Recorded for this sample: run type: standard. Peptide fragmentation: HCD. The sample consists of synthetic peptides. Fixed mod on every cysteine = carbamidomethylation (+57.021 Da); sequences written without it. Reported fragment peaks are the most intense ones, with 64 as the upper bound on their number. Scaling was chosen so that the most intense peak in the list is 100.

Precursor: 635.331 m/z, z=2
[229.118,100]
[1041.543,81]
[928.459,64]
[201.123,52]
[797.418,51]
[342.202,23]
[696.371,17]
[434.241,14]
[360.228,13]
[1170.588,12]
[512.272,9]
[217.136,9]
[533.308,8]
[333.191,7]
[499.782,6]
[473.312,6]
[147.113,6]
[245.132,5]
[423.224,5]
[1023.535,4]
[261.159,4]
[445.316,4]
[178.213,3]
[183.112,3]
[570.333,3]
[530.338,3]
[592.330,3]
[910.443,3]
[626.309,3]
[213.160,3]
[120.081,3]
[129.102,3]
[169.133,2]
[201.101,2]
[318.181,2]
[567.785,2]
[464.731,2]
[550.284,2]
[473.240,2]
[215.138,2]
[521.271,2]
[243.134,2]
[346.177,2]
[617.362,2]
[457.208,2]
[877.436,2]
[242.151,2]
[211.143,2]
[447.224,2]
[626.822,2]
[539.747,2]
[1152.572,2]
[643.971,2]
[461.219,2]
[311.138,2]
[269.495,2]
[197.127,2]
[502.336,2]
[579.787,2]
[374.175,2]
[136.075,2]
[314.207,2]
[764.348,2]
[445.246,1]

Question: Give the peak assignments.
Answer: 129.102: y_1-H2O; 136.075: imm(Y); 147.113: y_1; 201.123: a_2; 215.138: int(EI-CO); 217.136: int(IM-CO); 229.118: b_2; 243.134: int(EI); 245.132: int(IM); 314.207: a_3; 333.191: y_2; 342.202: b_3; 346.177: int(IMT); 374.175: int(EIM); 434.241: y_3; 445.246: a_4; 464.731: y_7++; 473.240: b_4; 512.272: y_8-H2O++; 521.271: y_8++; 533.308: y_4; 626.822: parent-NH3++; 696.371: y_5; 797.418: y_6; 910.443: y_7-H2O; 928.459: y_7; 1023.535: y_8-H2O; 1041.543: y_8; 1152.572: y_9-H2O; 1170.588: y_9

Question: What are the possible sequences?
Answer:
1. VEIMTYVTWK (prob. 0.99)

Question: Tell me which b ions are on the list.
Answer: b2, b3 and b4.